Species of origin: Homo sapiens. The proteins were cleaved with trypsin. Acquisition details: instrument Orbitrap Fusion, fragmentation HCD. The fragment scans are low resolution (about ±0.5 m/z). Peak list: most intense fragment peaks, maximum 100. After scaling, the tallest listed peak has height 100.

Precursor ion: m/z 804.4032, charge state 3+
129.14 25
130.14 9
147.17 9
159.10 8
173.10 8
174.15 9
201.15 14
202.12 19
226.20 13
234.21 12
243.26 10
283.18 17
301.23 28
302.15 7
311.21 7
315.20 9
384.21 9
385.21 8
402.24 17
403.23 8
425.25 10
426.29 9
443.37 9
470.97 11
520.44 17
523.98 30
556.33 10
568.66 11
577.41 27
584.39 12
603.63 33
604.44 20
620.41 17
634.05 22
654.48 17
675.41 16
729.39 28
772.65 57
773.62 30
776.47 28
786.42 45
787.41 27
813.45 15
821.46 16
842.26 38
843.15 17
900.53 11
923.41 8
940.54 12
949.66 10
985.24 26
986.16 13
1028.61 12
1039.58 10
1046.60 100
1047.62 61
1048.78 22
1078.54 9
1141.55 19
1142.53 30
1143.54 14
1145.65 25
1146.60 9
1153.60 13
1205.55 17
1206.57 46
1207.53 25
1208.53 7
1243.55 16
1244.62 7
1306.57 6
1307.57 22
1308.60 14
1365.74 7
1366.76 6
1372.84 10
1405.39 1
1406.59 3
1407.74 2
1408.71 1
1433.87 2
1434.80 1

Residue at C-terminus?
Lysine, i.e. K.

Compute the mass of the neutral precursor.
By the relation M = (m/z − 1.00728) × 3, M is 2410.188 Da.

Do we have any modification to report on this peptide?
Nope.

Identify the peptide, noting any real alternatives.
AENKGNDPNVNIVPKDGTGWASK 99%

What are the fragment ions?
147.17: y1
234.21: y2
821.46: y8
949.66: y9
1046.60: y10
523.98: y10²⁺
1145.65: y11
1372.84: y13
842.26: y16²⁺
985.24: y19²⁺
201.15: b2
315.20: b3
443.37: b4
729.39: b7
940.54: b9
470.97: b9²⁺
1039.58: b10
520.44: b10²⁺
1153.60: b11
577.41: b11²⁺
634.05: b12²⁺
1365.74: b13
129.14: y1-H2O
1028.61: y10-H2O
425.25: b4-H2O
173.10: a2
923.41: b9-NH3 or b18-H2O²⁺
159.10: imm(W)
1047.62: y10 iso1
1146.60: y11 iso1
1366.76: b13 iso1